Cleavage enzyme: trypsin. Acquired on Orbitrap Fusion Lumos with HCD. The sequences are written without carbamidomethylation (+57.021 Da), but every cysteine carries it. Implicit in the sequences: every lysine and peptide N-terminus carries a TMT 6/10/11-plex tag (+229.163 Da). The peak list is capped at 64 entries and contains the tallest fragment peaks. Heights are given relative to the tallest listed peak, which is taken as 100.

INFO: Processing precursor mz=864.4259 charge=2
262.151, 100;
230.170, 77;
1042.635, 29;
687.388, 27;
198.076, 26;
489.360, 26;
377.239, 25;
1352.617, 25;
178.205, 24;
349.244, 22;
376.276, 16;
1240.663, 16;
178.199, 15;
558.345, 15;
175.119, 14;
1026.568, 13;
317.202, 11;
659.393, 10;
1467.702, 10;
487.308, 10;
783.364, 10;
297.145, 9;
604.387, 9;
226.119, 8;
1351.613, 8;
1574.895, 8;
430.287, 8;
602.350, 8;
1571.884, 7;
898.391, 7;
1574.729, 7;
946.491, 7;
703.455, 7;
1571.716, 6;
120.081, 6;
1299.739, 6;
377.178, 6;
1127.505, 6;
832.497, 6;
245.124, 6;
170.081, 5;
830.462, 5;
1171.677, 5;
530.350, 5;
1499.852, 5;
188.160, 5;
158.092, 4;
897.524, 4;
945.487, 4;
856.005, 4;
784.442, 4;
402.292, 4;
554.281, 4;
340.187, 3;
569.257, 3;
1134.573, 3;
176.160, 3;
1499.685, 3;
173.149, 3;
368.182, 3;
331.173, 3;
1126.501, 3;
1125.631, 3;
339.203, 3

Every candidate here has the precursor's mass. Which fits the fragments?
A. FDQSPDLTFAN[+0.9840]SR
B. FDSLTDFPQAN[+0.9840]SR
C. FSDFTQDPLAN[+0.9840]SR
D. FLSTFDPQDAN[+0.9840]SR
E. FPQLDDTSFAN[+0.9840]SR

Choice E (FPQLDDTSFAN[+0.9840]SR). Count the b and y ions that match: 5 for A, 5 for B, 5 for C, 5 for D and 11 for E.

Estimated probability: 0.99
Fragment annotation:
- 175.119: y1+
- 262.151: y2+
- 377.178: y3+
- 783.364: y7+
- 898.391: y8+
- 1126.501: y10+
- 1351.613: y12+
- 377.239: b1+
- 602.350: b3+
- 830.462: b5+
- 945.487: b6+
- 158.092: y1-NH3+
- 245.124: y2-NH3+
- 349.244: a1+
- 339.203: PQL internal
- 569.257: PQLDD internal
- 120.081: immonium F
- 230.170: cleaved tag